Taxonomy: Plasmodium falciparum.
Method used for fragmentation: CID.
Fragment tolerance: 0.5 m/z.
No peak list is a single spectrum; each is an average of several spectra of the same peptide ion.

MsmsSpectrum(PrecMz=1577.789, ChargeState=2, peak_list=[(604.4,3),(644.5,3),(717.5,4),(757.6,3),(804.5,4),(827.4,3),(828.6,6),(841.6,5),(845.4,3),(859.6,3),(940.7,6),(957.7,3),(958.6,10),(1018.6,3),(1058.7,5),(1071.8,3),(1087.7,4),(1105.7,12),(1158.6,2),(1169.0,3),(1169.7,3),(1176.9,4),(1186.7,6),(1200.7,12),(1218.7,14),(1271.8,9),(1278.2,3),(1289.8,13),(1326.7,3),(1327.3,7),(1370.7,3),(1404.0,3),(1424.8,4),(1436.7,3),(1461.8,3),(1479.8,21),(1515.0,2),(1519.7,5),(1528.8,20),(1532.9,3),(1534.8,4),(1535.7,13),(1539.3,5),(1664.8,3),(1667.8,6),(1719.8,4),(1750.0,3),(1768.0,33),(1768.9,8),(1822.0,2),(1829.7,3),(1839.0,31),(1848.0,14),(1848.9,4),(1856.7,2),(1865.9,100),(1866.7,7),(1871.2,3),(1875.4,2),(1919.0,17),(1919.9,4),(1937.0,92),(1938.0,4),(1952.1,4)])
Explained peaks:
ion	m/z
y5	644.5
y6	757.6
y7	828.6
y8	957.7
y9	1058.7
y10	1186.7
y12	1424.8
y14	1667.8
y15	1768.9
y16	1865.9
y17	1937.0
y23++	1327.3
y24++	1370.7
b8	859.6
b9	958.6
b10	1105.7
b11	1218.7
b12	1289.8
y10-NH3	1169.7
y12-H3PO4	1326.7
y13-H2O	1534.8
y13-NH3	1535.7
y16-H3PO4	1768.0
y16-H2O	1848.0
y17-H3PO4	1839.0
y17-H2O	1919.0
y18-H3PO4	1952.1
y23-H3PO4++	1278.2
b8-H2O	841.6
b10-H2O	1087.7
b11-H2O	1200.7
b12-H2O	1271.8
p-H3PO4++	1528.8
y16 iso1	1866.7
y17 iso1	1938.0
Best hit: TAELSPFIVFIAPTDQGT(+79.97)QTEALQQLQK
Reliability: high, 95%
Not ruled out: none close
Modifications: phosphorylation on T18 | Theoretical neutral mass: 3153.5635 Da | Backbone bonds with an ion: 16 of 27 | Order not fixed by the main ion series: T1-L4, P6-I8, D15-Q16, G17-T18, Q24-K28